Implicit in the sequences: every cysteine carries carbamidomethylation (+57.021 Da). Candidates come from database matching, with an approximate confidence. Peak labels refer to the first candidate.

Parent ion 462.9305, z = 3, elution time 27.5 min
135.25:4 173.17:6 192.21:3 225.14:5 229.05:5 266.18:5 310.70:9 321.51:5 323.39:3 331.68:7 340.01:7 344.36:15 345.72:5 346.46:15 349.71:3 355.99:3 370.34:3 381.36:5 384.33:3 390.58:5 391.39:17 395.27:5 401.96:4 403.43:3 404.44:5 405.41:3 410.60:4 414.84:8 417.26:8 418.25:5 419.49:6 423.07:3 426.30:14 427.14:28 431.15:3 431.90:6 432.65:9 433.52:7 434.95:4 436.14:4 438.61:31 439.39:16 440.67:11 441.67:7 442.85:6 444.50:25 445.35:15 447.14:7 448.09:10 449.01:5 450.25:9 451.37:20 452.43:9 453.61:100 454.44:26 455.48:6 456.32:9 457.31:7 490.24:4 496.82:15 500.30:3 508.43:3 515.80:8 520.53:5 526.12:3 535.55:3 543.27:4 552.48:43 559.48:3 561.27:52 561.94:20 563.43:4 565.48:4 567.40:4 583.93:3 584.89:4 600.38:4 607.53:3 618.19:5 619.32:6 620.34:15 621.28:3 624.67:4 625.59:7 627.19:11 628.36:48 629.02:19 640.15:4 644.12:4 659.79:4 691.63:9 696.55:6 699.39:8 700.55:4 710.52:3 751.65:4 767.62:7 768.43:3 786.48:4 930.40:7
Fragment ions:
- y3 +GK(+6)K(+6), 344.36
- y5 +YL, 620.34
- y5^2, 310.70
- y6 +A, 691.63
- y6^2, 346.46
- y9^2 +TAE, 496.82
- y10^2 +E, 561.27
- y11^2 +K(+6), 628.36
- b2 +MK(+6), 266.18
- b3 +E, 395.27
- b5 +TA, 567.40
- b8 +EAY, 930.40
- y10-H2O^2, 552.48
- y5 M+1, 621.28
Best hit: MK(+6)ETAEAYLGK(+6)K(+6)
ID confidence: 0.99
Modified residues: a heavy SILAC label on K2, a heavy SILAC label on K11 and a heavy SILAC label on K12
Error: -1.9 ppm
Share of listed intensity explained: 25%
Cleavages seen: 8 of 11
Taxon: Mus musculus

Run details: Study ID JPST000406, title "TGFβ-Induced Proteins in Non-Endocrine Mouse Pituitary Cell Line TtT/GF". In terms of species, the sample is from Mus musculus. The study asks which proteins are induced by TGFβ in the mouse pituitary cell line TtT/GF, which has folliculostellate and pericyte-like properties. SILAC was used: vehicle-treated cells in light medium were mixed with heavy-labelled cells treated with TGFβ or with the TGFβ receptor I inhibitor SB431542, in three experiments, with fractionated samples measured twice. Experimental condition: strain: TtT/GF; material: cultured cells; silac mix: vehicle (light) and TGFβ (heavy); fraction: fraction 21. Digested with trypsin. Spectra were acquired on LTQ Orbitrap. Fragment tolerance: 0.5 m/z.